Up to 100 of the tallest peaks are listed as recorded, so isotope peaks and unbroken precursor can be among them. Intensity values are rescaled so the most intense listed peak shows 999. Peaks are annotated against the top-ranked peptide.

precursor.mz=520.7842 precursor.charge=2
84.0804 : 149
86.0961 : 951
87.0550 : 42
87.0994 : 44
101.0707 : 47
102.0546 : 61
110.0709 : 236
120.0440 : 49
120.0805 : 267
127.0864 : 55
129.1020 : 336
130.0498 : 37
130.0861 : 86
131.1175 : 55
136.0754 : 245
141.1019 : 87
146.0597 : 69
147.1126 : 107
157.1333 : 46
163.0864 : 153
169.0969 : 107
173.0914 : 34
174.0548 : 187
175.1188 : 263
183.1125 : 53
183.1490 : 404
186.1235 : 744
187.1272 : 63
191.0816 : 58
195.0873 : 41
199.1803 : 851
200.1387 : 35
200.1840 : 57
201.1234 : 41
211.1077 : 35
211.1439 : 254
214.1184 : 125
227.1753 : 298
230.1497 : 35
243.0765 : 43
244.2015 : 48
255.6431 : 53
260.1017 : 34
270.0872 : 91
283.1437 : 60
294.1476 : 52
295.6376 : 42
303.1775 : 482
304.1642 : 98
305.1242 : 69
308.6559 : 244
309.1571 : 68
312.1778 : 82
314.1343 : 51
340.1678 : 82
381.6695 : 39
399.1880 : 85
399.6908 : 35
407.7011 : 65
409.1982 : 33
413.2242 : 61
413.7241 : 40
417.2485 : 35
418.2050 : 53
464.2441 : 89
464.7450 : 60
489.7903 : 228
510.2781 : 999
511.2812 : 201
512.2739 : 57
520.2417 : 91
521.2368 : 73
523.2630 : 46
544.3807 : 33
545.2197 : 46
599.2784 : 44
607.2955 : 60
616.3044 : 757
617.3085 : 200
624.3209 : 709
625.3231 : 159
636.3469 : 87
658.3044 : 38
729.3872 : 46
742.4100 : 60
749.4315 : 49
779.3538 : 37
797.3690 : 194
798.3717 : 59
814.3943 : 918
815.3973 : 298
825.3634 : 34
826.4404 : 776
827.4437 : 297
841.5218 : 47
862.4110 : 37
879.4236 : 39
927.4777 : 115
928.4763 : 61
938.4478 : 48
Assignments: {"175.12": "y1", "312.18": "y2", "413.22": "y3", "510.28": "y4", "255.64": "y4 2+", "624.32": "y5", "814.39": "y6", "407.70": "y6 2+", "927.48": "y7", "464.24": "y7 2+", "227.18": "b2", "417.25": "b3", "729.39": "b6", "607.30": "y5-NH3", "797.37": "y6-NH3", "399.19": "y6-NH3 2+", "199.18": "a2", "512.27": "precursor-NH3 2+", "304.16": "int LW[Trp->Kynurenin]", "305.12": "int W[Trp->Kynurenin]N", "418.21": "int LW[Trp->Kynurenin]N", "86.10": "imm(L/I)", "87.06": "imm(N)", "110.07": "imm(H)", "87.10": "imm(L/I) iso1", "200.18": "a2 iso1", "399.69": "y6-NH3 2+ iso1", "464.75": "y7 2+ iso1", "511.28": "y4 iso1", "625.32": "y5 iso1", "798.37": "y6-NH3 iso1", "815.40": "y6 iso1", "928.48": "y7 iso1"}
Proposed sequence: LLW[Trp->Kynurenin]NPTHR
ID confidence: 0.90
Alternatives: n/a
Mods: oxidation to kynurenine on W3 | Chemical formula: C47H73N15O12 | Theoretical neutral mass: 1039.5563 Da | Intensity explained: 46% | Observed mass: 1039.554 Da

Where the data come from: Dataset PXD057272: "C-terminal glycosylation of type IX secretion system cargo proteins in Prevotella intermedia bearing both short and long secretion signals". Material from Prevotella intermedia ATCC 25611 = DSM 20706 was analysed. Experimental condition: strain: ATCC 25611; medium: brain-heart infusion and tryptic soy broth with hemin, vitamin K and cysteine; time: 24 h growth. Protease: trypsin. Acquisition was done on Orbitrap Fusion Lumos.